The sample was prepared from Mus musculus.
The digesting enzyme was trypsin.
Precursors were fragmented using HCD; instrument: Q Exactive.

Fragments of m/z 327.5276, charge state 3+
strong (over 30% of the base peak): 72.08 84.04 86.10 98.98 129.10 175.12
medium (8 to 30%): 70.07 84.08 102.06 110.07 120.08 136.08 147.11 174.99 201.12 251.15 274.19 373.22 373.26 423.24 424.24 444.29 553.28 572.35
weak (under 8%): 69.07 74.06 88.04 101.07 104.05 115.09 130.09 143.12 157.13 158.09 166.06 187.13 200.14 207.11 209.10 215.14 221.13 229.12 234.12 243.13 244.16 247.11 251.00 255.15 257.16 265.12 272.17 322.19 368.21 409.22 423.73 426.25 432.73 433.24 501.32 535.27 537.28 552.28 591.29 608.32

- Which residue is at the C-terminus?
  The residue is arginine (R).

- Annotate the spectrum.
  y1 175.12; y2 274.19; y3 373.26; y3++ 187.13; y4 444.29; y5 572.35; b2 251.15; b3 322.19; b4 409.22; b5 537.28; b6 608.32; y1-NH3 158.09; y2-NH3 257.16; b6-NH3 591.29; int(HA) 209.10; Imm-V 72.08; Imm-Q-NH3 84.04; Imm-L/I 86.10; Imm-Q 101.07; Imm-H 110.07

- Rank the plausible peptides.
  IHASQAVVR
Confidence: 0.99